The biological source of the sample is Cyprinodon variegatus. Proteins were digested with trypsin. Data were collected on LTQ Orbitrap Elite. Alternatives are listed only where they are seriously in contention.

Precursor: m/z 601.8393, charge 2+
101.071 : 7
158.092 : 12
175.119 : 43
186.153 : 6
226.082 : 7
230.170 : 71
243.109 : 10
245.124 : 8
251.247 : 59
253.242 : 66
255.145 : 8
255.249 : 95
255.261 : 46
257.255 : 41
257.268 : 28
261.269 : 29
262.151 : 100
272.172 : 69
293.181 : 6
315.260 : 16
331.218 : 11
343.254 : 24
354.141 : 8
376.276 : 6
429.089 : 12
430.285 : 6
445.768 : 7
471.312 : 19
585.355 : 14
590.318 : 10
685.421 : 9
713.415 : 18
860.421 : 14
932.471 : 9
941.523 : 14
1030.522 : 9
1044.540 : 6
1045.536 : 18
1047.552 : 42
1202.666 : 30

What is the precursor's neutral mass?
Evaluating 2 × (m/z − 1.00728) gives 1201.664 Da.

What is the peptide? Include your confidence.
(+229.16)-IQNQIDSR (almost certain, 99%)

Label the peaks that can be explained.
{"imm(Q)": 101.071, "y1-NH3": 158.092, "y1": 175.119, "intact tag": 230.170, "y2-NH3": 245.124, "y2": 262.151, "a1": 315.260, "b1": 343.254, "b2": 471.312, "b3": 585.355, "a4": 685.421, "b4": 713.415, "y7": 860.421, "b6": 941.523, "p": 1202.666}

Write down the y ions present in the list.
y1, y2 and y7.

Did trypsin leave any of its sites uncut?
No, none.